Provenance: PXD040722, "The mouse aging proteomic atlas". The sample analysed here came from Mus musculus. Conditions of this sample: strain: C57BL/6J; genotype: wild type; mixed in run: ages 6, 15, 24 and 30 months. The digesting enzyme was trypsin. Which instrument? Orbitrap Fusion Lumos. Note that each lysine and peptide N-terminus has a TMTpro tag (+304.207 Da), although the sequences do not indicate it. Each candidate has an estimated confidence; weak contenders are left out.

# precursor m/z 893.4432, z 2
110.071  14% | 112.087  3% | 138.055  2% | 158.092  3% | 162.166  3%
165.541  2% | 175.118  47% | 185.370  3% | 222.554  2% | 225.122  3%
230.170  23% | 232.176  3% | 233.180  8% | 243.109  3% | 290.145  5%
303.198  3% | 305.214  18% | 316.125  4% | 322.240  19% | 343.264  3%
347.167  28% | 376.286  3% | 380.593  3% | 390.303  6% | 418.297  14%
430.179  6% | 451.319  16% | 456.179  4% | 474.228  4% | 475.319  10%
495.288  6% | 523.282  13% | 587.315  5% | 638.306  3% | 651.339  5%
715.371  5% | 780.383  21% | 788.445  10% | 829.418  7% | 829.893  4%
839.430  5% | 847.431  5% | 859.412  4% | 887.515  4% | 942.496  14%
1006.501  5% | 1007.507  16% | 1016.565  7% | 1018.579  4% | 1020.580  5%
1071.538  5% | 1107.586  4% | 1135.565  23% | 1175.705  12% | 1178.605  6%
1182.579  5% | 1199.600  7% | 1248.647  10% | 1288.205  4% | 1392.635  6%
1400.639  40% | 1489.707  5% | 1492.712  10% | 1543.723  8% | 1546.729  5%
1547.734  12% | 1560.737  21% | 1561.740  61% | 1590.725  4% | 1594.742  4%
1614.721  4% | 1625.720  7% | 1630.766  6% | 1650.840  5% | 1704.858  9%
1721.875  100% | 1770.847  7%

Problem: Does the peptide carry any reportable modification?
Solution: Yes, the peptide carries dioxidation on W1 and oxidation on M9.

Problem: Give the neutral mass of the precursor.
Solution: 1784.872 Da, which is the difference m/z − 1.00728 multiplied by 2.

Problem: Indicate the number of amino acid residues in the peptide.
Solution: Its length is 11 residues.

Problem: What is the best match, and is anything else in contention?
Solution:
#1 W(diox)QELNQLTM(ox)DR: 0.90

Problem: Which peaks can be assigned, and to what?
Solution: 175.118 y1; 290.145 y2; 1006.501 y8; 523.282 b1; 651.339 b2; 780.383 b3; 1007.507 b5; 1135.565 b6; 1248.647 b7; 158.092 y1-17; 474.228 y4-64; 587.315 y5-64; 715.371 y6-64; 829.418 y7-64; 942.496 y8-64; 1071.538 y9-64; 1199.600 y10-64; 1594.742 b10-17; 495.288 a1; 112.087 immonium R-17; 305.214 tag ion

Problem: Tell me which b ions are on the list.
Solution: b1, b2, b3, b5, b6 and b7.

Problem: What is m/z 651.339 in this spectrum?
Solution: m/z 651.339 represents b2, namely the first 2 residues (WQ), charge 1+.